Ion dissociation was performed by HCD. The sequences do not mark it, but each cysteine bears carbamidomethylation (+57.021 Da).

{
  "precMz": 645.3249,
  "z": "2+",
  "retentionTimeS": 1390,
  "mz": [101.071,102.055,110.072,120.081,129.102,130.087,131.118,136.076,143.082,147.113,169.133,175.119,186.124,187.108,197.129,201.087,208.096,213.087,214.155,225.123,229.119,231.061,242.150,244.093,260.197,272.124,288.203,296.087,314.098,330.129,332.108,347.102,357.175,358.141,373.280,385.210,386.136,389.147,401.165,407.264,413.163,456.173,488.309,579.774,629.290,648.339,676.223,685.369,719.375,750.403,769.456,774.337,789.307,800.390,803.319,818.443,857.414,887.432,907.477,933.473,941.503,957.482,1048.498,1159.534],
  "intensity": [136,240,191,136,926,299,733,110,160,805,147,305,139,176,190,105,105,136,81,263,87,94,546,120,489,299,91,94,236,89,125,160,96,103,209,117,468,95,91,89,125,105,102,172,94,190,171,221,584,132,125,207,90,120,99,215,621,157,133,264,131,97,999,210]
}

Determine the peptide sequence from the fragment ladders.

With a charge of 2+, the precursor at m/z 645.3249 amounts to 1288.635 Da as a neutral molecule.

With water plus a proton (19.018) as the starting point, the y ladder from the C-terminus reads:
y1 147.113: +128.095 = K
y2 260.197: +113.084 = L/I
y3 373.280: +113.083 = L/I
y4 488.309: +115.029 = D
y5 648.339: +160.030 = C(+57.02)
y6 719.375: +71.036 = A
y7 818.443: +99.068 = V
y8 933.473: +115.030 = D
y9 1048.498: +115.025 = D
Mass difference, last y ion to MH+: 241.14 = a mass that would fit L/I + Q

The b series is read from the N-terminus and starts from a proton (1.007):
b2 242.150: +241.143 = a mass that would fit L/I + Q
b3 357.175: +115.025 = D

These singly charged ions give only part of the sequence: [gap 241.143]DDVACDLLK. I and L are not distinguished.

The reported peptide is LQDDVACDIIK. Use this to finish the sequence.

241.143 = LQ (calculated 241.143)
Calculated mass 1288.633 Da; observed 1288.635 Da.

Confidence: almost certain, 99%
Identified fragments: 101.071 imm Q, 129.102 y1-H2O, 130.087 y1-NH3, 147.113 y1, 214.155 a2, 225.123 b2-NH3, 242.150 b2, 260.197 y2, 330.129 DDV internal, 347.102 ACD internal, 357.175 b3, 373.280 y3, 389.147 CDI internal, 401.165 DDVA internal, 488.309 y4, 579.774 y10-H2O^2+, 648.339 y5, 719.375 y6, 818.443 y7, 933.473 y8, 1048.498 y9, 1159.534 y10-NH3